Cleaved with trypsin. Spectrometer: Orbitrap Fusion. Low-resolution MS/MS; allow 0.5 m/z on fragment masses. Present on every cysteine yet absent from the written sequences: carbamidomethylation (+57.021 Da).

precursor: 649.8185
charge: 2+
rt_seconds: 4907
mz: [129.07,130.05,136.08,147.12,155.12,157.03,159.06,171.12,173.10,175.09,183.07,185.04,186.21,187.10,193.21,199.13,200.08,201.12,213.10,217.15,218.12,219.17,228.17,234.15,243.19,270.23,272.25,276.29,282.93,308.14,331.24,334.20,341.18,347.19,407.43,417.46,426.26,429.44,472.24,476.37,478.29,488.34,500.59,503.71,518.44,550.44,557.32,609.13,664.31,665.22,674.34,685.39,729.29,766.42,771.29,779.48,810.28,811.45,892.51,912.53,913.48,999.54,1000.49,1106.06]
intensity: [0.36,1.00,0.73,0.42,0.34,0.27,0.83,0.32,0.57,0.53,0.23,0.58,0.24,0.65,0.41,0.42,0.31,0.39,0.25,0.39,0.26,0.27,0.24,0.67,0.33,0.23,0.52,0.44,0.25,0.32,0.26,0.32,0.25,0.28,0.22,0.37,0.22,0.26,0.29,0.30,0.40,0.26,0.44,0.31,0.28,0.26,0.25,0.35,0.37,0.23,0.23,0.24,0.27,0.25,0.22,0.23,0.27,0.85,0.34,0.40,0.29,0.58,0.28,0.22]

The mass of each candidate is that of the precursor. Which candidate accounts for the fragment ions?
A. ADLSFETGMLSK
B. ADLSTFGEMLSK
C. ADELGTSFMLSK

Candidate B.

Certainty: near certain
Peaks accounted for: 147.12: y1, 234.15: y2, 347.19: y3, 478.29: y4, 664.31: y6, 811.45: y7, 912.53: y8, 999.54: y9, 187.10: b2, 488.34: b5, 129.07: y1-H2O, 674.34: b7-H2O, 159.06: a2, 272.25: a3, 913.48: y8 iso1, 1000.49: y9 iso1